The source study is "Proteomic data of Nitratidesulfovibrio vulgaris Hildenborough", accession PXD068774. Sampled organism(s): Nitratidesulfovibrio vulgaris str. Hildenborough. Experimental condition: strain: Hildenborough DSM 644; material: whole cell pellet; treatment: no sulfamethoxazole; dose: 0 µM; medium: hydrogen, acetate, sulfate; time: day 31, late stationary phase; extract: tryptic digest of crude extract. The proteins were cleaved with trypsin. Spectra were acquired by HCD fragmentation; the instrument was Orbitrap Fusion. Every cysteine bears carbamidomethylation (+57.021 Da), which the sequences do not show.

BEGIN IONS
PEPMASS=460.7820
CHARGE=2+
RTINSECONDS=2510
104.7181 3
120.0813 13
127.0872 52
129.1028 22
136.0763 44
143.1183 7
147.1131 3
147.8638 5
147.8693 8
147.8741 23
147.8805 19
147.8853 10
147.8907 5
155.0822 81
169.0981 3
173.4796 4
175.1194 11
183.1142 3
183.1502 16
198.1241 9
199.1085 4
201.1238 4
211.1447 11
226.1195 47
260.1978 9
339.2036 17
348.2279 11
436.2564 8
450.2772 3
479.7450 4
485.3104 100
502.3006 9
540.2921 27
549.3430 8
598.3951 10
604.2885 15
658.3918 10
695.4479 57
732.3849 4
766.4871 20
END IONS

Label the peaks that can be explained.
147.1131 y1 +K; 260.1978 y2 +L; 485.3104 y4 +PQ; 598.3951 y5 +L; 695.4479 y6 +P; 348.2279 y6 2+; 766.4871 y7 +A; 155.0822 b2 +GP; 226.1195 b3 +A; 436.2564 b5 +PL; 129.1028 y1-H2O; 127.0872 a2; 198.1241 a3; 169.0981 int. PA; 183.1502 int. PL-CO; 211.1447 int. PL; 339.2036 int. LPQ; 549.3430 int. PLPQL

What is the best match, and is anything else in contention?
GPAPLPQLK
Confidence in the match: almost certain

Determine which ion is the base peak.
m/z 485.3104 = y4; the last 4 residues (PQLK), charge 1+.